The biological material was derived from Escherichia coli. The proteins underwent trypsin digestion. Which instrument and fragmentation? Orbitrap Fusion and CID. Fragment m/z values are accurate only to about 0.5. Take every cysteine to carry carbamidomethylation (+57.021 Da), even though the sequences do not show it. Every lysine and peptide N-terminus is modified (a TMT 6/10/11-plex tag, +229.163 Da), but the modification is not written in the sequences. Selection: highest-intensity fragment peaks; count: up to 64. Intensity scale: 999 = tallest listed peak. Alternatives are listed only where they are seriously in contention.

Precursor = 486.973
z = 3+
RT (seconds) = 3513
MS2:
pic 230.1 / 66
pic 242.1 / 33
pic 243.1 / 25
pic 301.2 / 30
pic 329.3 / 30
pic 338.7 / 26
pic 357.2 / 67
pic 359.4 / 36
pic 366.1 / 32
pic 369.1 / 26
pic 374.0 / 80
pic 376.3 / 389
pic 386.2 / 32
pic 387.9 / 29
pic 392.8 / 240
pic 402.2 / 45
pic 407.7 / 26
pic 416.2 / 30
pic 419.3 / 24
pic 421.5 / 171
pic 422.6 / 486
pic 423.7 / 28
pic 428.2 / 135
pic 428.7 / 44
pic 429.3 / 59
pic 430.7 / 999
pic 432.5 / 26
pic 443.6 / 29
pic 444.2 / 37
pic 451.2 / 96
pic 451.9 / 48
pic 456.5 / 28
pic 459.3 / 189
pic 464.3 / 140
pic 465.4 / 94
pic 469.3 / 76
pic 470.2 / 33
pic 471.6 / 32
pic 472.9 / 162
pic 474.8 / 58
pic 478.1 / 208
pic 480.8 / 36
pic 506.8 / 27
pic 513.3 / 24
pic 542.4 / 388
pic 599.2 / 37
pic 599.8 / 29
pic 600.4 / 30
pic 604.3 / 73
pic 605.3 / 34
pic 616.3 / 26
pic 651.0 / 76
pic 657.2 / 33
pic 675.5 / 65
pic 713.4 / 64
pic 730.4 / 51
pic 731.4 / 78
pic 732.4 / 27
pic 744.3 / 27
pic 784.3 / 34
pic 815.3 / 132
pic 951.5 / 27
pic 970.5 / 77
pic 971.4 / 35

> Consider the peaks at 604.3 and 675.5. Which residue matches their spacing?
The difference is 71.2, which corresponds to alanine (A), residue mass 71.0.

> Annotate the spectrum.
376.3 y1, 392.8 b5^2, 421.5 y6-H2O^2, 428.2 b6^2, 430.7 y6^2, 444.2 a2, 542.4 b8^2, 604.3 y3, 605.3 y3+i, 675.5 y4, 713.4 b4, 784.3 b5, 970.5 b7, 971.4 b7+i

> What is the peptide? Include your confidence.
* LEQIAADIK [99%]

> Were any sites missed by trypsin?
No site was missed.

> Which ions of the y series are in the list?
y1, y3, y4 and y6.

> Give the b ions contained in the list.
b4, b5, b6, b7 and b8.